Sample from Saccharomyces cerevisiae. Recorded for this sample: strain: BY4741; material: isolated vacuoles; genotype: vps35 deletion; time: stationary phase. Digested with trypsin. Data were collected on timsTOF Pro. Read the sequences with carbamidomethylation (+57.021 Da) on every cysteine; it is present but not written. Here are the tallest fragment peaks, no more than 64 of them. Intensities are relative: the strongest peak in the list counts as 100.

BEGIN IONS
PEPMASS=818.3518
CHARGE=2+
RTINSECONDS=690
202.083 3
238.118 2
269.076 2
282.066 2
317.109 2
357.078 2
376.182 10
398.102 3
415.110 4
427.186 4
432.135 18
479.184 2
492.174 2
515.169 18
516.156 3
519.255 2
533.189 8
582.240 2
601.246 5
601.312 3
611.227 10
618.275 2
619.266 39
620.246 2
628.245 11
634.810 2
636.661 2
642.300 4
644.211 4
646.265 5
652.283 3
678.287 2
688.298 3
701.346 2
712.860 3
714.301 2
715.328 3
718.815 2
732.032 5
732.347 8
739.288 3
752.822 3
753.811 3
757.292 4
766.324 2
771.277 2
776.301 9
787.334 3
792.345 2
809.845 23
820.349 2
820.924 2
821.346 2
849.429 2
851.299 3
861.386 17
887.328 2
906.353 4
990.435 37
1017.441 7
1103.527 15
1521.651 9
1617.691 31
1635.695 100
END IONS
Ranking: {"NSDDTLEEINEDNK": 0.99}
Modified residues: none; Chemical formula: C64H102N18O32; Calculated mass: 1634.6908 Da; Error: -1.0 ppm; Explained intensity: 68%; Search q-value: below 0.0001; Order not shown by the fragments: N10-E11, D12-K14
Ions assigned:
- 376.182: y3
- 619.266: y5
- 732.347: y6
- 861.386: y7
- 990.435: y8
- 1103.527: y9
- 1521.651: y13
- 202.083: b2
- 317.109: b3
- 432.135: b4
- 533.189: b5
- 646.265: b6
- 1017.441: b9
- 715.328: y6-NH3
- 752.822: y13-NH3^2+
- 415.110: b4-NH3
- 515.169: b5-H2O
- 516.156: b5-NH3
- 757.292: b7-H2O
- 887.328: b8-NH3
- 618.275: a6
- 809.845: prec-NH3^2+
- 1635.695: prec